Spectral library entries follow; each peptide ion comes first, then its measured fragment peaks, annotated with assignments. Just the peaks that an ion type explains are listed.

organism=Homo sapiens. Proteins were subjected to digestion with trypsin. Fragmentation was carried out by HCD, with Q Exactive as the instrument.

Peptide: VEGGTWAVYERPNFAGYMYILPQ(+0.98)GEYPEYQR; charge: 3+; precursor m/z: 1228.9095
```
136.076 = 594 imm(Y)
159.092 = 407 imm(W)
175.119 = 354 y1
227.103 = 514 int(PQ(+0.98))
229.118 = 307 b2
295.112 = 389 int(YM)
413.167 = 388 int(PQ(+0.98)GE)
466.242 = 522 y3
634.283 = 1232 y10++
675.310 = 363 y5-NH3
683.316 = 534 b7-H2O
690.827 = 373 y11++
692.337 = 1838 y5
701.325 = 479 b7
855.400 = 1185 y6
1041.464 = 1796 y8
1170.512 = 646 y9
1248.599 = 534 b11
1267.561 = 10000 y10
1380.647 = 2500 y11
1443.162 = 414 y23++
1443.671 = 918 y23++ isotope
1492.700 = 446 y24++
1493.719 = 1453 y12
1656.792 = 594 y13
```
Probability correct: 98%